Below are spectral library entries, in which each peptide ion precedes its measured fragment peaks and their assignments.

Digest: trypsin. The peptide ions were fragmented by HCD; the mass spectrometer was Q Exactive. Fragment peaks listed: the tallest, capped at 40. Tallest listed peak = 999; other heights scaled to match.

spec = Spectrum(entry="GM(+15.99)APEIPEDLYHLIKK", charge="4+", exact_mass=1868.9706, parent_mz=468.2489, peaks={1029.603: (78, "y8"), 868.422: 105, 801.499: (88, "y6"), 771.365: 89, 755.320: 116, 642.321: 118, 638.434: (107, "y5"), 628.356: (88, "y10²⁺"), 549.307: 140, 529.237: (88, "int. DLYH"), 527.300: (79, "int. LYHL"), 502.195: (282, "b5"), 501.376: (104, "y4"), 474.199: (125, "a5"), 455.213: (114, "int. IPED"), 438.198: (122, "b5-CH4SO"), 414.212: (172, "int. LYH"), 388.291: (90, "y3"), 378.170: 77, 342.129: (362, "int. PED"), 301.130: 91, 298.139: (277, "int. APE"), 292.129: 132, 276.101: (323, "b3"), 275.207: (178, "y2"), 251.150: 146, 227.102: 568, 205.064: (340, "b2"), 201.124: 105, 199.107: 437, 188.037: 116, 175.119: 147, 173.128: 110, 169.097: 100, 147.113: (256, "y1"), 136.076: (236, "imm Y"), 130.086: (232, "y1-NH3"), 129.102: (999, "y1-H2O"), 124.039: 153, 120.081: 143})
Assignment confidence: confident, 99%